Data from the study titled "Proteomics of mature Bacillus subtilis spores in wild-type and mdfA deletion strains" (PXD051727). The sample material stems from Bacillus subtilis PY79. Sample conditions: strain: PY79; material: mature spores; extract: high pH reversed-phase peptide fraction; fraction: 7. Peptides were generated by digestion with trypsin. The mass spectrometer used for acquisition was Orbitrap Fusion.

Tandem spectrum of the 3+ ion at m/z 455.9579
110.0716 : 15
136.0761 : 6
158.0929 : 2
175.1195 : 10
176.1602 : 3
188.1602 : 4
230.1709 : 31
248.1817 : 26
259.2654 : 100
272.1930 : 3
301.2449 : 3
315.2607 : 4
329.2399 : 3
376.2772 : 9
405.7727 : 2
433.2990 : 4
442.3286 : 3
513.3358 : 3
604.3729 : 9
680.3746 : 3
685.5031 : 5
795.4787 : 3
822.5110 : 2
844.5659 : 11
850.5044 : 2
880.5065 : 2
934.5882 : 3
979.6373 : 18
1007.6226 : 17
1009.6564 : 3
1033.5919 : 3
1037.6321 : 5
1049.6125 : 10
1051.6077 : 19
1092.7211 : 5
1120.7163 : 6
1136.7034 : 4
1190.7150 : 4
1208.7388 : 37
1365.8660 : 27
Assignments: 136.0761 is immonium Y, 158.0929 is y1-NH3+, 175.1195 is y1+, 230.1709 is tag ion, 301.2449 is a1+, 329.2399 is b1+, 680.3746 is y6+, 844.5659 is b4+, 979.6373 is a5+, 1007.6226 is b5+, 1037.6321 is y7+, 1092.7211 is a6+, 1120.7163 is b6+, 1365.8660 is precursor+
Best match: [+229.1629]-VK[+229.1629]TGYLAR
Estimated confidence: secure
Error: -2.0 ppm | Share of listed intensity explained: 34% | Bond coverage: 6 of 7 | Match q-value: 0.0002 | From protein: Dihydroxy-acid dehydratase (ilvD, P51785) | Residues: 535-542 | Precursor neutral mass: 1364.852 Da | Order not shown by the fragments: T3-G4